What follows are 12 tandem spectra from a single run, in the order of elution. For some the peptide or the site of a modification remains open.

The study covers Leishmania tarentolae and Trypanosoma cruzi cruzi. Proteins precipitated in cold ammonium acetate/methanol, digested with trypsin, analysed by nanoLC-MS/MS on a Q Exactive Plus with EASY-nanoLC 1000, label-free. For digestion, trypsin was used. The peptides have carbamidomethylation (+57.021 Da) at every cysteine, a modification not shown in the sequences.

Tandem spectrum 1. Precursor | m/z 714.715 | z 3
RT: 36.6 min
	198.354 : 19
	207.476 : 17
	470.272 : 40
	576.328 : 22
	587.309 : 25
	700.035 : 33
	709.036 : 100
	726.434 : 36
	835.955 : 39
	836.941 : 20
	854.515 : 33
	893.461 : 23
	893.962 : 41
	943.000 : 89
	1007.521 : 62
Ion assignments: y4 470.272, y10^2 587.309, precursor-17^3 709.036, y6 726.434, y14^2 835.955, b14^2 836.941, y7 854.515, y15^2 893.461, y15^2 M+1 893.962, y16^2 943.000, y17^2 1007.521
Candidate peptides:
- KEVDQQLQPAEKQKPTPR plus a sodium ion in place of a proton (+21.982 Da), site not determined, tentative, 40%

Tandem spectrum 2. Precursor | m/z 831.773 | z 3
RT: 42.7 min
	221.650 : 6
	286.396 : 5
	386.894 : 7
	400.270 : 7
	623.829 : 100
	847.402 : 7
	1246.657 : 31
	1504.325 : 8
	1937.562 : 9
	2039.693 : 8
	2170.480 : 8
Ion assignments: nothing assigned
Candidate peptides: no peptide assigned

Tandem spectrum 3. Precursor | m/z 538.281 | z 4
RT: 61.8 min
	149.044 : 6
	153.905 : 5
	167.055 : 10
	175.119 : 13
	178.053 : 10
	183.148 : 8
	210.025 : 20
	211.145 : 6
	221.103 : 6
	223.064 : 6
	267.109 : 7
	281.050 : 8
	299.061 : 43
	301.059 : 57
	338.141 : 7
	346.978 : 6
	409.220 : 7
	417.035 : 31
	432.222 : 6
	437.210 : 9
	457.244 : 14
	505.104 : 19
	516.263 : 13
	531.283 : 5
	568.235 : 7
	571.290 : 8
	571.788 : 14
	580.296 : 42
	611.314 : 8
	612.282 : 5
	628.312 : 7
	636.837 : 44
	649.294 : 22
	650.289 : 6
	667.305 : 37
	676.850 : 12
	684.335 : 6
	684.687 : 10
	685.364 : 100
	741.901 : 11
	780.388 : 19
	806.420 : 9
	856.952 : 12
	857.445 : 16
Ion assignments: y1 175.119, int IP-28 183.148, int IP 211.145, int EH 267.109, a4 409.220, y3 432.222, b4 437.210, y11^3 457.244, y8^2 516.263, y4 531.283, y9-18^2 571.290, y9-17^2 571.788, y9^2 580.296, y10^2 636.837, b6-18 649.294, b6 667.305, y11-17^2 676.850, y11^2 685.364, y12^2 741.901, b7 780.388, y13^2 806.420, y14^2 856.952
Candidate peptides:
- VAEHTEIPLQNTREVQER via the M+1 peak, firm, 99%
Elemental formula: C90H149N29O32 | Cleavages seen: 10 of 17

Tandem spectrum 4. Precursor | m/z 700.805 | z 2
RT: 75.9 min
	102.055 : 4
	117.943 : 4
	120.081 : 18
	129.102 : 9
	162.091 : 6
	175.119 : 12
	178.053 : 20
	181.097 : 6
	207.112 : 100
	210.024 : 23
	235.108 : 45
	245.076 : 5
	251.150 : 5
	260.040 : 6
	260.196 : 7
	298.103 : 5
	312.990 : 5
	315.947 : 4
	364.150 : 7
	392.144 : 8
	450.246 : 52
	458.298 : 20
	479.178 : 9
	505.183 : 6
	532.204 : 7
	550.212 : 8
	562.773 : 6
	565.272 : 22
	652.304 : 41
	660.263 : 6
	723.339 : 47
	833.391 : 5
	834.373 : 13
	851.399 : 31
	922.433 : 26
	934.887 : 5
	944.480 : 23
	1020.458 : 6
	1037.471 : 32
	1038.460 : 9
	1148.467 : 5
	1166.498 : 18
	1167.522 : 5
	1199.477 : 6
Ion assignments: immonium E 102.055, immonium F 120.081, y1 175.119, a2 207.112, b2 235.108, int ED 245.076, b3 364.150, int FED 392.144, y3 450.246, b4 479.178, b5-18 532.204, b5 550.212, y4 565.272, y5 652.304, b6-18 660.263, y6 723.339, y7-18 833.391, y7-17 834.373, y7 851.399, y8 922.433, y9 1037.471, y10 1166.498
Candidate peptides:
- SFEDAQASN[Deamidated]FQR, firm, 98%
Elemental formula: C59H85N17O23 | Cleavages seen: 9 of 11

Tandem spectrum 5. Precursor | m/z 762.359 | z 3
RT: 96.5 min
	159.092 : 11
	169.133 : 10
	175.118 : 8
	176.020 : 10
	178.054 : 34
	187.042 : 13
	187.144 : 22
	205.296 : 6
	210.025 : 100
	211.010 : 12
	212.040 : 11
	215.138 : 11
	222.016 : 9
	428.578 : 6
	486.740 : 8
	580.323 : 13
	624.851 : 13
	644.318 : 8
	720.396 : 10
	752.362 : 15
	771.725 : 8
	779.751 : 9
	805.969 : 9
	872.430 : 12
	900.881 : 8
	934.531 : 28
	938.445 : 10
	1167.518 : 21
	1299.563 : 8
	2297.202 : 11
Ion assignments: immonium W 159.092, y1 175.118, y4 580.323, b6 644.318, y6 752.362, b8 872.430, y7 938.445, y10 1167.518
Candidate peptides:
- AAMKNQVELMGGDWGDYKNR via the M+2 peak, good, 90%
Elemental formula: C97H151N29O31S2 | Cleavages seen: 7 of 19

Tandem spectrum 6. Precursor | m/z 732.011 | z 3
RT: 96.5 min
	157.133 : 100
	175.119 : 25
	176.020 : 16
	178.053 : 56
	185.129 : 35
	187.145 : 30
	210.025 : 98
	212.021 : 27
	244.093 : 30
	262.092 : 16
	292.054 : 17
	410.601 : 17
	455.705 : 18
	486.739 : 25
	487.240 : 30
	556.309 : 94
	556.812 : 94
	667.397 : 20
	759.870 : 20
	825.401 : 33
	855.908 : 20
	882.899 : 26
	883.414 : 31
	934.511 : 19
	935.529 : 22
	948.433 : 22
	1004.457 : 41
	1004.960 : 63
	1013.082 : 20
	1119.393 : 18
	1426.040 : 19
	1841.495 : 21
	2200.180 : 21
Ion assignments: a2 157.133, y1 175.119, b2 185.129, y9^2 556.309, y9^2 M+1 556.812, y12^2 759.870, y13^2 825.401, y14^2 882.899, y16^2 1004.457, y16^2 M+1 1004.960
Candidate peptides:
- AINEDMYEDPFRTVHQAR via the M+2 peak, good, 85%
Elemental formula: C94H142N28O31S | Cleavages seen: 6 of 17

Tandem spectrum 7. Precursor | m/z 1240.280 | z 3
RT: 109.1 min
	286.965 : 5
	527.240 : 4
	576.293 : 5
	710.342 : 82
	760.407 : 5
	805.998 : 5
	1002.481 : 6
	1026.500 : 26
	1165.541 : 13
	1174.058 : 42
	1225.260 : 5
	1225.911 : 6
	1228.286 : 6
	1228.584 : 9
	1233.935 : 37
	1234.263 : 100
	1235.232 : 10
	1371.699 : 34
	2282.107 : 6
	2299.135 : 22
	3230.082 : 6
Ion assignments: y4 576.293, y12^2 710.342, y6 760.407, y18^2 1002.481, y21-17^2 1165.541, y21^2 1174.058, precursor-18^3 1233.935, precursor-17^3 1234.263, b12 1371.699, b21-17 2282.107, b21 2299.135
Candidate peptides:
- QQAVVDRFQIADQQSPLATSDGMGREELAHTYR via the M+1 peak, tentative, 60%

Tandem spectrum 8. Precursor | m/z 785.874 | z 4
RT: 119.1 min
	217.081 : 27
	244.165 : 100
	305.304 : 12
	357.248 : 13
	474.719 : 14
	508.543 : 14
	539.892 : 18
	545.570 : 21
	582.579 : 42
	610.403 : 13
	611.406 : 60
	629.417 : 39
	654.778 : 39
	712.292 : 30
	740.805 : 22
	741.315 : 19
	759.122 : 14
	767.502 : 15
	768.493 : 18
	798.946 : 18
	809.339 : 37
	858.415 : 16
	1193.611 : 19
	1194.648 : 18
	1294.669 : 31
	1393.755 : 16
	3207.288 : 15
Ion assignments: int TD 217.081, y2 244.165, y3 357.248, b9^2 474.719, b16^3 539.892, b17^3 582.579, b13^2 654.778, b14^2 712.292, b15^2 740.805, b16^2 809.339, y10 1193.611, y11 1294.669, y12 1393.755
Candidate peptides:
- GGDRGFRSDGSTDN[Deamidated]GHQVTSMYLNDLLPK via the M+2 peak, good, 90%
Elemental formula: C131H204N40O48S | Cleavages seen: 10 of 28

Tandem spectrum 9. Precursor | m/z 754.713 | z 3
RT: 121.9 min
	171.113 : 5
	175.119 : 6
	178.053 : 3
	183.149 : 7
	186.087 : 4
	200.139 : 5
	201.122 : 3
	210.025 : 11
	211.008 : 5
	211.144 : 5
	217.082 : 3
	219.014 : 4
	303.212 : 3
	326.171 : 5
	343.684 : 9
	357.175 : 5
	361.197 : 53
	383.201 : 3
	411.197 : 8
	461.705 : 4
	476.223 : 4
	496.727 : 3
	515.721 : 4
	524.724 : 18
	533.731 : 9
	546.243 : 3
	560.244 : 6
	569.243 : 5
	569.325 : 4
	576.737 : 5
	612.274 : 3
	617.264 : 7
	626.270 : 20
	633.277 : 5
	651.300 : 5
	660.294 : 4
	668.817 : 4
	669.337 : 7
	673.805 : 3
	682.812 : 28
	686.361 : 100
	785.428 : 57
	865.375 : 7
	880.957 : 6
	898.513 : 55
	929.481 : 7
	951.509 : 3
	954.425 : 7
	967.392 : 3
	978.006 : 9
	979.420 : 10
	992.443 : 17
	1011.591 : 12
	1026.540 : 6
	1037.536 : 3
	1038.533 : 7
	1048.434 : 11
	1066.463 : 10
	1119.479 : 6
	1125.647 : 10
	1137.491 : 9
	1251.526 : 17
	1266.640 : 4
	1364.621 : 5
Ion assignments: y1 175.119, int PL-28 183.149, int AN 186.087, int PL 211.144, int PLD 326.171, y5^2 343.684, y2 361.197, a4 383.201, b4 411.197, b11^2 461.705, y3 476.223, b13-18^2 524.724, b13^2 533.731, b14-18^2 560.244, b14^2 569.243, b15-18^2 617.264, b15^2 626.270, y5-17 669.337, b16-18^2 673.805, b16^2 682.812, y5 686.361, y6 785.428, b10 865.375, y7 898.513, b12 979.420, y8 1011.591, b13-18 1048.434, b13 1066.463, b14-18 1119.479, y9 1125.647, b14 1137.491, b15 1251.526, b16 1364.621
Candidate peptides:
- VSSHPAGGGN[Deamidated]GGSANLLVPLDWR, good, 90%
Elemental formula: C98H152N30O32 | Cleavages seen: 13 of 22

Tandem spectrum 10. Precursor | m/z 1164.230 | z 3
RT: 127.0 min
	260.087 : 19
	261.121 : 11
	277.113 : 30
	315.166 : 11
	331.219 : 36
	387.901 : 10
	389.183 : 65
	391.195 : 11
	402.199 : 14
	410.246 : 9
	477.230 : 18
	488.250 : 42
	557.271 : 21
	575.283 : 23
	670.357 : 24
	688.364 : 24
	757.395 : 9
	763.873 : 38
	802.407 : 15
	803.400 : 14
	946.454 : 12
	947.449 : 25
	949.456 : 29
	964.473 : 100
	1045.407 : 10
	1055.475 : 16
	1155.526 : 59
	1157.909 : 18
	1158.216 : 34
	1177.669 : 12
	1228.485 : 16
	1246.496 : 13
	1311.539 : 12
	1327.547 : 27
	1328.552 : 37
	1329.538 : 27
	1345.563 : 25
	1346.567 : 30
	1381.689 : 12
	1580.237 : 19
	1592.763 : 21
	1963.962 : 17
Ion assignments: y2 331.219, int EAYI 477.230, y12^2 763.873, y15^2 949.456, precursor-18^3 1157.909, precursor-17^3 1158.216, b27^2 1580.237, b14 1592.763, b17 1963.962
Candidate peptides:
- YATVEEVPRPTHPDEIEGPWEAYITYDRR via the M+1 peak, tentative, 60%

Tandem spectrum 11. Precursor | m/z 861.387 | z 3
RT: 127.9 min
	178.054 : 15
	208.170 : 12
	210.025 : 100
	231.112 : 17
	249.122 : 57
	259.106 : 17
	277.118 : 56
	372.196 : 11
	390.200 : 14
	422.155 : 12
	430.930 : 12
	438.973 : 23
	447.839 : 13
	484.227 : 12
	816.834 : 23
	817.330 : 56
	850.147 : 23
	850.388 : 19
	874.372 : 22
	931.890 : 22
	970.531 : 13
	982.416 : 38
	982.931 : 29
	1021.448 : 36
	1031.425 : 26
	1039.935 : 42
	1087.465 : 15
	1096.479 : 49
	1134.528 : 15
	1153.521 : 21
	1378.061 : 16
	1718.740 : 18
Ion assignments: a2 249.122, b2-18 259.106, b2 277.118, b3-18 372.196, b3 390.200, y4 484.227, y8 874.372, y16^2 931.890, y17^2 982.416, y9 1021.448, y18-17^2 1031.425, y18^2 1039.935, y19-18^2 1087.465, y19^2 1096.479, y10 1134.528
Candidate peptides:
- Q[Deamidated]FILDTTNESCHLFGGFEHGDR via the M+1 peak, good, 90%
Elemental formula: C112H161N31O38S | Cleavages seen: 9 of 21

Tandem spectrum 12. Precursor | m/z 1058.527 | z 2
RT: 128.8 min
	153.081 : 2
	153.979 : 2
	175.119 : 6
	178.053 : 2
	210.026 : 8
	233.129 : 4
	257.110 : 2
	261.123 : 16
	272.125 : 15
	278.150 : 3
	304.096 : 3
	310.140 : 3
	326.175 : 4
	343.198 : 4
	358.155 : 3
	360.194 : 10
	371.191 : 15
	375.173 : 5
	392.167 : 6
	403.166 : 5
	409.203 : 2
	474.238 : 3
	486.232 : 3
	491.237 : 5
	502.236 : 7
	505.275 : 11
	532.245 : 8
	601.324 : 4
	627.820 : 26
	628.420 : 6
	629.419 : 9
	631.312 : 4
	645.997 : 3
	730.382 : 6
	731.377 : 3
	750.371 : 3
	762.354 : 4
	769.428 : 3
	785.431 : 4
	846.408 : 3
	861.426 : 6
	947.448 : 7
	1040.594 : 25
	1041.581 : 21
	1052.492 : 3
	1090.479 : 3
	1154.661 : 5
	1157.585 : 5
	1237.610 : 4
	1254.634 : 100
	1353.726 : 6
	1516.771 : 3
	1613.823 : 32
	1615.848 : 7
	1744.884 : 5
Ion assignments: y1 175.119, int PY-28 233.129, int PY 261.123, b3 272.125, a4 343.198, y3-17 360.194, b4 371.191, int MPY 392.167, a5 474.238, int VMPY 491.237, b5 502.236, y5 505.275, y12^2 627.820, y14-17^2 750.371, b7 762.354, b8 861.426, y9 947.448, y11 1157.585, y12-17 1237.610, y12 1254.634, y14 1516.771, y15 1613.823, y16 1744.884
Candidate peptides:
- GDVVMPYVPPLPTEDAGTTR via the M+1 peak, firm, 99%
Elemental formula: C93H147N23O31S | Cleavages seen: 10 of 19